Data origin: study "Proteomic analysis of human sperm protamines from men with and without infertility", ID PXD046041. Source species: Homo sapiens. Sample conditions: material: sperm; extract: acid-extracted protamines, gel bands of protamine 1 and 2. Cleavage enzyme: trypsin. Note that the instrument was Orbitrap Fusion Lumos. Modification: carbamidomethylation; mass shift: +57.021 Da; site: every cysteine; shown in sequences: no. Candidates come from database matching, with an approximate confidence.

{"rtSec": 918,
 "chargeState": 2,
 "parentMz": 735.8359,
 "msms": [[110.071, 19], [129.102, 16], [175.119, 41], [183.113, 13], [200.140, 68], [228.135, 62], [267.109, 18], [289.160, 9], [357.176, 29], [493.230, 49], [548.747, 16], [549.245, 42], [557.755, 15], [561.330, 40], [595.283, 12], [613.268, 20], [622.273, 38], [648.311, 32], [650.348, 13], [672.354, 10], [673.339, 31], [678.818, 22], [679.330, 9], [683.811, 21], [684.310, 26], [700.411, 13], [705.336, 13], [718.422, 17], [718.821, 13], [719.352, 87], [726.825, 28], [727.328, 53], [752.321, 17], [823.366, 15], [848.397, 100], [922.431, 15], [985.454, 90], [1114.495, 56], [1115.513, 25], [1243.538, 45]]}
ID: NLEEHEAVCVN[Deamidated]R - 90%
Calculated monoisotopic mass: 1469.6569 Da; Precursor mass error: +0.2 ppm; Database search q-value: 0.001; Order not shown by the fragments: C9-N11
Fragment assignments:
ion	m/z
y(1)	175.119
y(4)	549.245
y(5)	648.311
y(6)	719.352
y(7)	848.397
y(8)	985.454
y(8)²⁺	493.230
y(9)	1114.495
y(9)²⁺	557.755
y(10)	1243.538
y(10)²⁺	622.273
y(11)²⁺	678.818
b(2)	228.135
b(3)	357.176
b(6)	752.321
b(7)	823.366
b(8)	922.431
y(9)-H2O²⁺	548.747
y(10)-H2O²⁺	613.268
a(2)	200.140
precursor-H2O²⁺	726.825
precursor-NH3²⁺	727.328
EH internal	267.109
Imm-H	110.071